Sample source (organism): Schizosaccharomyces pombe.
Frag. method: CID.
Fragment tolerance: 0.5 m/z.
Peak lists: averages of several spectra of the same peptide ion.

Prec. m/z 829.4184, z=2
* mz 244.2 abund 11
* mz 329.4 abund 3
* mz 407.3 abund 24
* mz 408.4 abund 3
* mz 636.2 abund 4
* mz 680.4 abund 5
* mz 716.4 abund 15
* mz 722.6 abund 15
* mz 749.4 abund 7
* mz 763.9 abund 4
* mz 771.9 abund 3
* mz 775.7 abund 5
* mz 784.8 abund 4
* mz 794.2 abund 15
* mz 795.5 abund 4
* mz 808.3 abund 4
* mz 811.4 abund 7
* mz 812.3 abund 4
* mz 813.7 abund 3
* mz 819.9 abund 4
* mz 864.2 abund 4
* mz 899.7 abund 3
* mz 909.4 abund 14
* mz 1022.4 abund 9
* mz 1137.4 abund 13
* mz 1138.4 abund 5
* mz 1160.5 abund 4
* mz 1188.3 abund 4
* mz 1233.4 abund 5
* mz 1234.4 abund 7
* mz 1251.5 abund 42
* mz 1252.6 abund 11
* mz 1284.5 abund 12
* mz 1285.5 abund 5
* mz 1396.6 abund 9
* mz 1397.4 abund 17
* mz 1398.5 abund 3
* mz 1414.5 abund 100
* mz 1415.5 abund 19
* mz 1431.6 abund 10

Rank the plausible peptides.
IIFFDLDNC(+57.02)LYPK (prob. 0.99)

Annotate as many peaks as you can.
244.2 (y2); 407.3 (y3); 680.4 (y5); 794.2 (y6); 909.4 (y7); 1022.4 (y8); 1137.4 (y9); 1284.5 (y10); 1431.6 (y11); 716.4 (y11++); 636.2 (b5); 749.4 (b6); 864.2 (b7); 1251.5 (b10); 1414.5 (b11); 763.9 (y12-H2O++); 1233.4 (b10-H2O); 1234.4 (b10-NH3); 1396.6 (b11-H2O); 1397.4 (b11-NH3); 408.4 (y3 M+1); 1252.6 (b10 M+1); 1285.5 (y10 M+1); 1398.5 (b11-NH3 M+1); 1415.5 (b11 M+1)

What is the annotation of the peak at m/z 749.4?
m/z 749.4 represents b6, namely the first 6 residues (IIFFDL), charge 1+.

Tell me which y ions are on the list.
y2, y3, y5, y6, y7, y8, y9, y10 and y11.

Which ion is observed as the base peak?
m/z 1414.5: b11, the first 11 residues (IIFFDLDNCLY), charge 1+.

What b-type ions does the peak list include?
b5, b6, b7, b10 and b11.